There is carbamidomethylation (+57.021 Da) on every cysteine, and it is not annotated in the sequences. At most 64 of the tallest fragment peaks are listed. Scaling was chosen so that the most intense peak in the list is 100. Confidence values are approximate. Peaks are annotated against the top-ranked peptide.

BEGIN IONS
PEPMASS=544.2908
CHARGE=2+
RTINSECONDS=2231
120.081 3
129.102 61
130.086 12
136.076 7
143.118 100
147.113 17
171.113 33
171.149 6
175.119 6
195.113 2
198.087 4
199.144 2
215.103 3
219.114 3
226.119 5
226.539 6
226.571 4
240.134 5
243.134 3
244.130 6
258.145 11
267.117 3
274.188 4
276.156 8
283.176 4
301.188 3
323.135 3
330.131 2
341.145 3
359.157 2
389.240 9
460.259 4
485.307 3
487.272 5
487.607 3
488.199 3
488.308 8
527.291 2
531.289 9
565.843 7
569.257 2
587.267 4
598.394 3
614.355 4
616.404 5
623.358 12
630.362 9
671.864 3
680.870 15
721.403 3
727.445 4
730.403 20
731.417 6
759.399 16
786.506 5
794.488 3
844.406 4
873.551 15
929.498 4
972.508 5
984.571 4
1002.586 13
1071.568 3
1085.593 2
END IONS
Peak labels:
* 175.119 = y_1
* 274.188 = y_2
* 460.259 = y_4
* 531.289 = y_5
* 630.362 = y_6
* 759.399 = y_7
* 929.498 = y_9
* 198.087 = b_3-H2O
Putative IDs:
* GTGIEVAGEVR (prob. 0.90)
Chemical formula: C45H78N14O17
Precursor error: +0.1 ppm
Share of listed intensity explained: 10%
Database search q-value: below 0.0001
Protein match: Acetamidase/formamidase (Ferpe_0733, H9UBG0)

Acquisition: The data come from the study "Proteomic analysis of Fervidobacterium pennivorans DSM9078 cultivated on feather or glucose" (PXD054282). Sample species: Fervidobacterium pennivorans DSM 9078. Protease for the digest: trypsin. The experiment used Orbitrap Exploris 480 as its mass spectrometer.